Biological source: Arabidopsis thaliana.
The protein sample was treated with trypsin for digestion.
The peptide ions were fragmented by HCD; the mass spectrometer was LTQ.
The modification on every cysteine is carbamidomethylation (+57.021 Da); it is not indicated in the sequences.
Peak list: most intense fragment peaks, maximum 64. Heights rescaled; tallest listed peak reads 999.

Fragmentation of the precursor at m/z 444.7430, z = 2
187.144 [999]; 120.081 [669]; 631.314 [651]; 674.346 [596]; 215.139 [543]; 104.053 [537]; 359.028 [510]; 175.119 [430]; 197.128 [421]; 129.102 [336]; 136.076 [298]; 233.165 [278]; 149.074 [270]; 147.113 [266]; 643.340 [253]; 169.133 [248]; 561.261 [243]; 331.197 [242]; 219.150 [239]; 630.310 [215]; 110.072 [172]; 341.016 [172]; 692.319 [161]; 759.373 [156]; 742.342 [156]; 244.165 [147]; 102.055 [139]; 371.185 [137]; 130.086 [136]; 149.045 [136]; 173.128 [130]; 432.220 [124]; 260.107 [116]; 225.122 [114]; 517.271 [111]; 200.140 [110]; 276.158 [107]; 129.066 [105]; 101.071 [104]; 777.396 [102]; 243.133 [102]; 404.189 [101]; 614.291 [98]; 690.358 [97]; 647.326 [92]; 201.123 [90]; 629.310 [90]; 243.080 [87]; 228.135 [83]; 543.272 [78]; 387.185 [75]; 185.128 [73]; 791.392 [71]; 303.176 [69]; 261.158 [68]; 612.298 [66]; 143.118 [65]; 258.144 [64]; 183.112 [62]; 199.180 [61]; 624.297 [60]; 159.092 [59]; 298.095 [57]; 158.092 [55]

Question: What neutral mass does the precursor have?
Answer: In daltons, 887.471, from (m/z − 1.00728) × 2.

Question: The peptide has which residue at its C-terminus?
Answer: It is arginine (R).

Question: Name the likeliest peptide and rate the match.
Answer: TLIEEAGR
Confidence: 90%

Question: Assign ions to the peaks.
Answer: imm. E (102.055); y1-NH3 (158.092); y1 (175.119); a2 (187.144); b2-H2O (197.128); b2 (215.139); y3 (303.176); y4 (432.220); y5 (561.261); y6 (674.346)

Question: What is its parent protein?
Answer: AP-4 complex subunit mu (AP4M, Q9SB50), residues 304 to 311.

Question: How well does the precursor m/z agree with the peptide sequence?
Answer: m/z (calc) = 444.7429; error = +0.2 ppm.